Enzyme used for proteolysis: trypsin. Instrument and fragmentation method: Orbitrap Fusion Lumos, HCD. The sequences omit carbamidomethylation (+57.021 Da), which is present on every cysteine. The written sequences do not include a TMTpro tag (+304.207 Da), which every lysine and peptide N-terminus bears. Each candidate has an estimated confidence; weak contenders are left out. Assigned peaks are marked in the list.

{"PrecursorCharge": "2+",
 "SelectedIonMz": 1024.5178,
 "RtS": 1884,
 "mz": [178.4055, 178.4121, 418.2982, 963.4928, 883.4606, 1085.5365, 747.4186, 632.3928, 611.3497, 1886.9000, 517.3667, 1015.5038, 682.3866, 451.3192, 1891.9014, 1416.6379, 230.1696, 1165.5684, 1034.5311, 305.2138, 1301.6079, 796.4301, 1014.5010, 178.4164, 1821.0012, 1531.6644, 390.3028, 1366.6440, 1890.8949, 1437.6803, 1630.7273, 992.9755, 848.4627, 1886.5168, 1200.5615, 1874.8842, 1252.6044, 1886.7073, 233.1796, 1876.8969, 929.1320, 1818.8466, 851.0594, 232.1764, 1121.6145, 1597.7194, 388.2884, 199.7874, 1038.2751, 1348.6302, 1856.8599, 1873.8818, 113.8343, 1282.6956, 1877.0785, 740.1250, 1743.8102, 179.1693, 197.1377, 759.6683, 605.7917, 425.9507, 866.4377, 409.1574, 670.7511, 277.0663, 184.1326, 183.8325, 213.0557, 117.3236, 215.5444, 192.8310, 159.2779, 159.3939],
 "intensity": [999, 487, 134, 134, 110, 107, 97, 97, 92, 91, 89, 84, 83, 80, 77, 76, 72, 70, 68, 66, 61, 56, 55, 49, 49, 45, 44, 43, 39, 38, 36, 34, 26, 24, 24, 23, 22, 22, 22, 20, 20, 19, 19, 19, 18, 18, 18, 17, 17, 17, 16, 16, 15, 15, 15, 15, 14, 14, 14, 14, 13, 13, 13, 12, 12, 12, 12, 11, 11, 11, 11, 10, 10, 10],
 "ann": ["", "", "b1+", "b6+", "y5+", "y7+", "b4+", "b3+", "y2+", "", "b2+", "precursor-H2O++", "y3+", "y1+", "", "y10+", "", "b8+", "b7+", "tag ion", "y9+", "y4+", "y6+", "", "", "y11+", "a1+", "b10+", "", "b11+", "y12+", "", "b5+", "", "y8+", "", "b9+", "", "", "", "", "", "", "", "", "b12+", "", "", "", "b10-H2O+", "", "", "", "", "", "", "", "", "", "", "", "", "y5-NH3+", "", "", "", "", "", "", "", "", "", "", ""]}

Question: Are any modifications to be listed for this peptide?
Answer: No, none to report.

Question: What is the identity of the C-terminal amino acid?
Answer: Lysine, symbol K.

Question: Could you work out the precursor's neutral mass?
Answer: The value is 2047.021 Da, the product of (m/z − 1.00728) and 2.

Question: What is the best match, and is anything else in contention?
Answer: LVDDTDAMSNACK (secure)

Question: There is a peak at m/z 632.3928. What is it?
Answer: m/z 632.3928 is labelled b3+, which refers to the first 3 residues (LVD), charge 1+.